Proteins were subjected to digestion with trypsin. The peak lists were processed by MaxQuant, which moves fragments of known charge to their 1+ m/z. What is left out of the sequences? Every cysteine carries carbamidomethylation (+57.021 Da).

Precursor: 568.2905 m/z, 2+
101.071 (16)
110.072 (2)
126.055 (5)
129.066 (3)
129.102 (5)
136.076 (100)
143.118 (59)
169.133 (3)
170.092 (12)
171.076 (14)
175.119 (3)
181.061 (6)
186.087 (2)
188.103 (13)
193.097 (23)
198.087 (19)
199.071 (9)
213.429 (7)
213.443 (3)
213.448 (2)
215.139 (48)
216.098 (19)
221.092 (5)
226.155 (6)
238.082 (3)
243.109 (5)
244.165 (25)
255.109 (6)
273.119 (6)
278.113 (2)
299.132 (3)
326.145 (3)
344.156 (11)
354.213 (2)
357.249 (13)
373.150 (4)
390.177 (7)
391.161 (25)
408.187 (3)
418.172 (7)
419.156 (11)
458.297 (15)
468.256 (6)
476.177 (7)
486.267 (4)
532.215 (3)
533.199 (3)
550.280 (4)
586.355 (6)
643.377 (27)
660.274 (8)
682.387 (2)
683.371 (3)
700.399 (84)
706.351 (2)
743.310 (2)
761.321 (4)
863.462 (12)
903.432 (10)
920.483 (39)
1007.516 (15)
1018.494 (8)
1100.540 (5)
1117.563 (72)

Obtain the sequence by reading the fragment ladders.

Neutral precursor mass: 1134.566 Da, from m/z 568.2905 at charge 2+.

Stepping through the y ions from the C-terminus, beginning from water plus a proton (19.018):
y? 357.249: +338.231 = residues not identified by this step
y? 458.297: +101.048 = T
y? 586.355: +128.058 = Q
y? 643.377: +57.022 = G
y? 700.399: +57.022 = G
y? 863.462: +163.063 = Y
y? 920.483: +57.021 = G
y? 1007.516: +87.033 = S
Difference between MH+ and the last y ion: 128.06 = Q

The b series is read from the N-terminus and starts from a proton (1.007):
b2 216.098: +215.091 = a gap, perhaps N + T, or Q + S
b3 273.119: +57.021 = G

Result: QSGYGGQT<338.231>, incomplete where a mass is shown.

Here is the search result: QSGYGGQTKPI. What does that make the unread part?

The gap of 338.231 is KPI, calculated 338.232.
The whole peptide comes to 1134.567 Da, against 1134.566 measured.

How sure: 0.99
Labelled peaks: 101.071 is a1 | 136.076 is imm. Y | 186.087 is GQ internal | 188.103 is a2 | 193.097 is GY-CO internal | 198.087 is b2-H2O | 199.071 is b2-NH3 | 216.098 is b2 | 221.092 is GY internal | 226.155 is KP internal | 243.109 is GGQ internal | 255.109 is b3-H2O | 273.119 is b3 | 278.113 is GYG internal | 344.156 is GGQT internal | 357.249 is y3 | 418.172 is b4-H2O | 419.156 is b4-NH3 | 458.297 is y4 | 476.177 is b5-NH3 | 532.215 is b6-H2O | 533.199 is b6-NH3 | 586.355 is y5 | 643.377 is y6 | 660.274 is b7-H2O | 682.387 is y7-H2O | 683.371 is y7-NH3 | 700.399 is y7 | 761.321 is b8-H2O | 863.462 is y8 | 920.483 is y9 | 1007.516 is y10